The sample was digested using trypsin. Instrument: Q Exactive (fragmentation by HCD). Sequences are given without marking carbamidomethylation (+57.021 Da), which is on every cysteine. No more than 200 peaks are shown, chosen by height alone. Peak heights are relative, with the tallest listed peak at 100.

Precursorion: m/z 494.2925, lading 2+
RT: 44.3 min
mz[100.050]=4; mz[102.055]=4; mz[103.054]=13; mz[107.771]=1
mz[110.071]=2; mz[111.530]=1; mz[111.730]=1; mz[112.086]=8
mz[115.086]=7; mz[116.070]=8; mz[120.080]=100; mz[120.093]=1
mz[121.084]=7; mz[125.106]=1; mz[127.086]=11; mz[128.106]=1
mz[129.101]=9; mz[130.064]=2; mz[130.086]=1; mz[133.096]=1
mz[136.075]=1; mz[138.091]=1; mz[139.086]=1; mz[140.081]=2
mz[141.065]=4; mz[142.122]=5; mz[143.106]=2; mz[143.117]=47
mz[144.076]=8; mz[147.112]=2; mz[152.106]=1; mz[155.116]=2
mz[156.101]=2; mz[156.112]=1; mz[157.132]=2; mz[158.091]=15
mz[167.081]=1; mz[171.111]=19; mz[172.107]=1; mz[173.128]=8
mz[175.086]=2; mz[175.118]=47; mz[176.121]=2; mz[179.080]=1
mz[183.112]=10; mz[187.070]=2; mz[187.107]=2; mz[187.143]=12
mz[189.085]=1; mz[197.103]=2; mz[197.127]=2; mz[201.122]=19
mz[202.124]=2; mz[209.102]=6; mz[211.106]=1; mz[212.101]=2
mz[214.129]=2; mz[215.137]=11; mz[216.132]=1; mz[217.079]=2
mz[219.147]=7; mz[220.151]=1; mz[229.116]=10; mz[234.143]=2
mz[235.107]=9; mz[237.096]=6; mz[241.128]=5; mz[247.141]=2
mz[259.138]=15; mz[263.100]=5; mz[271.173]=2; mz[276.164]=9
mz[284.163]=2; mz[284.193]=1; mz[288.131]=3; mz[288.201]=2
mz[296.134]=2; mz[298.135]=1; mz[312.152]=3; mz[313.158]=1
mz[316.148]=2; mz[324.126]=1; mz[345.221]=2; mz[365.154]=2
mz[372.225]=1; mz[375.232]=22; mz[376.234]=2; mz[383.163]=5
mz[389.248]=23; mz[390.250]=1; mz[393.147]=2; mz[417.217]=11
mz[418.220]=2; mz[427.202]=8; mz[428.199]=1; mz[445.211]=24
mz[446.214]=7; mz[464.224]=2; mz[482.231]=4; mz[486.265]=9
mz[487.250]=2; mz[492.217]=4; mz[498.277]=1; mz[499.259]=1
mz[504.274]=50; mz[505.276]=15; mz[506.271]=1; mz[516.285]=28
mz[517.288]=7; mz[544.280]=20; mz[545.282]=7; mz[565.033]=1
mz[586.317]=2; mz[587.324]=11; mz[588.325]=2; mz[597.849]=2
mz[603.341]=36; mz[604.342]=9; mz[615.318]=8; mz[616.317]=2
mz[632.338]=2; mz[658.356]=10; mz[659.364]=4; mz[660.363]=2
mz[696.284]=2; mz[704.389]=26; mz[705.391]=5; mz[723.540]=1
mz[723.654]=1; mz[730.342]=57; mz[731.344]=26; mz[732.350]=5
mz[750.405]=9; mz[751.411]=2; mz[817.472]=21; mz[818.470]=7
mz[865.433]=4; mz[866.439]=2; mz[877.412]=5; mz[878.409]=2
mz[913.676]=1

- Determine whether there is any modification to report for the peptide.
  Nope.

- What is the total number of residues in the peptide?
  9 residues.

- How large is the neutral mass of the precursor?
  Evaluating 2 × (m/z − 1.00728) gives 986.570 Da.

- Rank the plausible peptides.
  1) AVLTVDTLR 99%

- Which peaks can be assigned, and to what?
  - 112.086: Imm-R-NH3
- 143.117: a2
- 158.091: y1-NH3
- 171.111: b2
- 175.118: y1
- 176.121: y1 isotope
- 271.173: y2-NH3
- 284.193: b3
- 288.201: y2
- 298.135: int. TVD-H2O
- 316.148: int. TVD
- 372.225: y3-NH3
- 389.248: y3
- 390.250: y3 isotope
- 486.265: y4-H2O
- 487.250: y4-NH3
- 504.274: y4
- 505.276: y4 isotope
- 586.317: y5-NH3
- 603.341: y5
- 604.342: y5 isotope
- 704.389: y6
- 705.391: y6 isotope
- 817.472: y7
- 818.470: y7 isotope

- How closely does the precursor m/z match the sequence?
  We calculate m/z 494.2953, so the error is -5.7 ppm.

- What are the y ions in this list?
  y1, y2, y3, y4, y5, y6 and y7.

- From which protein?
  Sugar ABC transporter ATP-binding protein (SCO4886, Q9AK40), residues 251 to 259.